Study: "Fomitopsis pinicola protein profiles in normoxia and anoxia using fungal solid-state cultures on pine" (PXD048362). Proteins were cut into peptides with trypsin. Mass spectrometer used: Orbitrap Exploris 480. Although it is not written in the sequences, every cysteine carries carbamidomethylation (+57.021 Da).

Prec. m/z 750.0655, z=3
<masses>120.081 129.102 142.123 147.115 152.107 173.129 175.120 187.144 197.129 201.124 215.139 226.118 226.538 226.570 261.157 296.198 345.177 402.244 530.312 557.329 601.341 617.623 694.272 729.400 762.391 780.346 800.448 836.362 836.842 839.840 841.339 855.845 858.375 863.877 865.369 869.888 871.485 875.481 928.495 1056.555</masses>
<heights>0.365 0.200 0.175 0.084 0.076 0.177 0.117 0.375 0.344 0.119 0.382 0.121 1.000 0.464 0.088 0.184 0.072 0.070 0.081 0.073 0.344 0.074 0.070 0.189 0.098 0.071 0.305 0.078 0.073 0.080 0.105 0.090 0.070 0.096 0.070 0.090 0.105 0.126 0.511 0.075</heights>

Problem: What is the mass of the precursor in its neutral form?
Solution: In daltons, 2247.175, from (m/z − 1.00728) × 3.

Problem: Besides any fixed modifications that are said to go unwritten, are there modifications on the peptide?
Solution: No modification to report.

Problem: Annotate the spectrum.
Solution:
mz,ion
120.081,Imm-F
175.120,y1
226.118,b2-H2O
345.177,b3
402.244,y3
557.329,b5
601.341,y5
729.400,y6
871.485,y8
928.495,y9
1056.555,y10

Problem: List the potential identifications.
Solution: {"DKTIVFLGFGNQGAAQAQNLR": "99%"}

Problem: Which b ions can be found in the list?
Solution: b3 and b5.